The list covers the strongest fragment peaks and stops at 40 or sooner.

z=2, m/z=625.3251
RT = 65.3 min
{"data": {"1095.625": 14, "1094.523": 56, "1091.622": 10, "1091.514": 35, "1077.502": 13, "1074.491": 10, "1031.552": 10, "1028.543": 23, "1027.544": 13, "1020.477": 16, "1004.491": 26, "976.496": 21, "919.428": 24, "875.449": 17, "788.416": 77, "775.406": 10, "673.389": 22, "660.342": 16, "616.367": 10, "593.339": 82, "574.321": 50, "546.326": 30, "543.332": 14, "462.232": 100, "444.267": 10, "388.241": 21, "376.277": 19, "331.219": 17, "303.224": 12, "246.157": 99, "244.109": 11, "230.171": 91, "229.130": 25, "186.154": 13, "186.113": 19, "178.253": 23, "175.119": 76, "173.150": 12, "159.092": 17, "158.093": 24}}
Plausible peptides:
- [TMT6plex]-TGWVDSEAR (high)
Modified residues: a TMT 6/10/11-plex tag on the N-terminus | Chemical formula: C51[13C]4H85N14[15N]O18 | Cleavages seen: 8 of 8 | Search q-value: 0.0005 | Taxon: Desulfitobacterium hafniense | Measured neutral mass: 1248.636 Da
Annotated peaks: 158.093 [y1-17], 159.092 [imm W], 175.119 [y1], 229.130 [y2-17], 230.171 [tag ion], 244.109 [int(GW)], 246.157 [y2], 303.224 [a1], 331.219 [b1], 388.241 [b2], 462.232 [y4], 546.326 [a3], 574.321 [b3], 673.389 [b4], 788.416 [b5], 875.449 [b6], 919.428 [y8], 976.496 [a7], 1004.491 [b7]

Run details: The sample originates from Desulfitobacterium hafniense DCB-2. The sample: strain: DCB-2; material: cells; extract: OFF-Gel peptide fraction; fraction: 01. Proteins were proteolysed with trypsin. Precursors were fragmented using HCD; instrument: Orbitrap Fusion Lumos.